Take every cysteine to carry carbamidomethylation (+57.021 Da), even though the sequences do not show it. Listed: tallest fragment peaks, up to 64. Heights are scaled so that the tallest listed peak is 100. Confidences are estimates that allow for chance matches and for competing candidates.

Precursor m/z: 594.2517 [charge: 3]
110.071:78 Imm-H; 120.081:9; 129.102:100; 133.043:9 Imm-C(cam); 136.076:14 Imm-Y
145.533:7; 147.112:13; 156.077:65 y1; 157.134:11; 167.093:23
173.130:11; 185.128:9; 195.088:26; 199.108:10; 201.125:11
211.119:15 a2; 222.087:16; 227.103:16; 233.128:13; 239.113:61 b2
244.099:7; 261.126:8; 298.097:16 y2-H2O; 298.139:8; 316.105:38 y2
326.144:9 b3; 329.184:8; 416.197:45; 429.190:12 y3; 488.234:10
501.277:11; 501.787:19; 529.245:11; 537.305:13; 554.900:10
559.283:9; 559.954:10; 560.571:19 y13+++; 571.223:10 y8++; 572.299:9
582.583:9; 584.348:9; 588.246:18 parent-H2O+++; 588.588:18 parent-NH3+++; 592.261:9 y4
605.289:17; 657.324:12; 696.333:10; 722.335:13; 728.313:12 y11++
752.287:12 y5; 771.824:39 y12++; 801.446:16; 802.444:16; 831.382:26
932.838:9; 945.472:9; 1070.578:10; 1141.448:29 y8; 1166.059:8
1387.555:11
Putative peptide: THSGEKPYECYICH
Reliability: 0.99
Chemical formula: C76H109N21O25S2 | Theoretical neutral mass: 1779.7345 Da | Mass error: -0.7 ppm | Backbone bonds with an ion: 9 of 13 | Species: Homo sapiens | Precursor neutral mass: 1779.733 Da | Cleavage: one end was not made by the enzyme | Order not shown by the fragments: G4-K6, P7-E9

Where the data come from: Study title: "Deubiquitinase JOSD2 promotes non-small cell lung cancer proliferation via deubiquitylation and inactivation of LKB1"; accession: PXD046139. Source species: Homo sapiens. The study asks how the deubiquitinase JOSD2 promotes non-small cell lung cancer growth, and it identifies LKB1 as a substrate whose kinase activity JOSD2 suppresses. The sample: material: cell lysate affinity pull-down. Peptides were produced with trypsin as the protease. Setup: Q Exactive Plus, HCD.